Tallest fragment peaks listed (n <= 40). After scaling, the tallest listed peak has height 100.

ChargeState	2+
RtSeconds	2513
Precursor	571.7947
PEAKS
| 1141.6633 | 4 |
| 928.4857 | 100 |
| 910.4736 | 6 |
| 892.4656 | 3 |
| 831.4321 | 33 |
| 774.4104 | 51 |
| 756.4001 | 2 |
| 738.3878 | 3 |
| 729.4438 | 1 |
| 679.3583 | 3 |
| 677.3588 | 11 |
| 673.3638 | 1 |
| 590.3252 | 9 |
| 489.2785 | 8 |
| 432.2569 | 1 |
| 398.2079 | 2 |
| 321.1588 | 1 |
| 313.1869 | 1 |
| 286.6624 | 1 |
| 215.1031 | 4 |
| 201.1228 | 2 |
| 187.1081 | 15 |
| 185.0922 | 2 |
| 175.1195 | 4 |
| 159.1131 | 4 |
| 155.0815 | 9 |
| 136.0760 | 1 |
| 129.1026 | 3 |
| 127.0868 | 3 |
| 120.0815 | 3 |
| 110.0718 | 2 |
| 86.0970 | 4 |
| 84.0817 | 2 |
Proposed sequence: DVPGPSTGGSLR
Confidence: 0.99
PTMs: none; Formula: C47H79N15O18; Error: +1.8 ppm; Explained intensity: 88%; Backbone bonds with an ion: 8 of 11; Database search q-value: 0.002; Protein match: Ubiquitin carboxyl-terminal hydrolase 11 (USP11, P51784); Position in protein: 666-677; Observed mass: 1141.575 Da; Order taken from the database: D1-V2, G9-L11
Ion assignments: Imm-L/I 86.0970, PG-CO internal 127.0868, PG internal 155.0815, y(1) 175.1195, PS internal 185.0922, a(2) 187.1081, SL internal 201.1228, b(2) 215.1031, y(6)-H2O++ 286.6624, y(4) 432.2569, y(5) 489.2785, y(6) 590.3252, y(7) 677.3588, y(8)-H2O 756.4001, y(8) 774.4104, y(9) 831.4321, y(10)-H2O 910.4736, y(10) 928.4857

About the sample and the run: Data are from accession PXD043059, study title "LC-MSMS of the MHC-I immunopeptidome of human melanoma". Sampled organism(s): Homo sapiens. Conditions of this sample: extract: MHC class I immunoprecipitated peptides. Was there a digestion step? No, the peptides were measured without protease treatment. The data come from orbitrap.